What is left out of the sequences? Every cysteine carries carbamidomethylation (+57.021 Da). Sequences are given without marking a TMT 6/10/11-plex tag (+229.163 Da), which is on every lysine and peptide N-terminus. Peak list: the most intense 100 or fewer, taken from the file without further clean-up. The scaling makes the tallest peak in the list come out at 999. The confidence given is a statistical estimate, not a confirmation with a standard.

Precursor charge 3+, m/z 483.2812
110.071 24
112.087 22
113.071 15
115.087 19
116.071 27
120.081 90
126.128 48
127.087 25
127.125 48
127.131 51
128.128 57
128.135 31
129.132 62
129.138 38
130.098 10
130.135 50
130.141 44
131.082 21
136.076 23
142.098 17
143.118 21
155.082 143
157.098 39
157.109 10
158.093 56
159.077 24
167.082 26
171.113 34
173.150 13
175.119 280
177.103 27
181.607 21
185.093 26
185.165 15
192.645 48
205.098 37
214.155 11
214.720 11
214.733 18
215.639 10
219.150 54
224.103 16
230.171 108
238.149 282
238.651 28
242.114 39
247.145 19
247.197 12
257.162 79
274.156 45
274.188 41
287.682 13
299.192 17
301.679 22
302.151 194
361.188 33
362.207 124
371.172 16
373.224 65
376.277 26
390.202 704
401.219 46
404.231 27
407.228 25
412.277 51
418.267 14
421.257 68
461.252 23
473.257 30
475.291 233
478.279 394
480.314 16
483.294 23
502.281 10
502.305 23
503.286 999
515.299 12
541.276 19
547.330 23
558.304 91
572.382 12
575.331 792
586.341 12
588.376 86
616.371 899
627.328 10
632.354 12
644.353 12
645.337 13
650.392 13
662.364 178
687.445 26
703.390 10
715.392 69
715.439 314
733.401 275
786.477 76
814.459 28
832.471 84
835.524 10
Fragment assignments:
175.119 → y1 +R
274.188 → y2 +V
421.257 → y3 +F
478.279 → y4 +G
575.331 → y5 +P
662.364 → y6 +S
733.401 → y7 +A
832.471 → y8 +V
390.202 → b1 +C
503.286 → b2 +I
616.371 → b3 +L
715.439 → b4 +V
786.477 → b5 +A
157.109 → y1-18
158.093 → y1-17
257.162 → y2-17
404.231 → y3-17
461.252 → y4-17
558.304 → y5-17
644.353 → y6-18
645.337 → y6-17
715.392 → y7-18
814.459 → y8-18
362.207 → a1
475.291 → a2
588.376 → a3
687.445 → a4
127.087 → internal-PG-28
131.082 → internal-AS-28
143.118 → internal-VA-28
155.082 → internal-PG
157.098 → internal-SP-28
159.077 → internal-AS
167.082 → internal-SP-18
171.113 → internal-VA
177.103 → internal-GF-28
185.093 → internal-SP
205.098 → internal-GF
219.150 → internal-FV-28
224.103 → internal-SPG-18
242.114 → internal-SPG
247.145 → internal-FV
302.151 → internal-PGF
401.219 → internal-PGFV
112.087 → imm. R-17
120.081 → imm. F
230.171 → tag ion
126.128 → reporter
127.125 → reporter
127.131 → reporter
128.128 → reporter
128.135 → reporter
129.132 → reporter
129.138 → reporter
130.135 → reporter
130.141 → reporter
Ranking:
1) CILVASPGFVR: 0.99
PTMs: only the fixed ones
Molecular formula: C63[13C]4H111N16[15N]O16S
Mass error: -0.2 ppm
Backbone bonds with an ion: 10 of 10
Taxon: Homo sapiens
Observed mass: 1446.822 Da

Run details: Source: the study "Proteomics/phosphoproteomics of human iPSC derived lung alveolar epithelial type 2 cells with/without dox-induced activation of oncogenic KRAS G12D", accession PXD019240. Taxonomy: Homo sapiens. Recorded for this sample: strain: iPSC line with NKX2-1 GFP and SFTPC tdTomato reporters; material: iPSC-derived alveolar epithelial type 2 cells; genotype: doxycycline-inducible KRAS G12D in AAVS1; extract: whole proteome; tmt mix: doxycycline vs vehicle. The digest was prepared with trypsin. MS/MS acquired on Q Exactive HF-X. Fragments with a clear isotope pattern were recalculated as singly charged ions.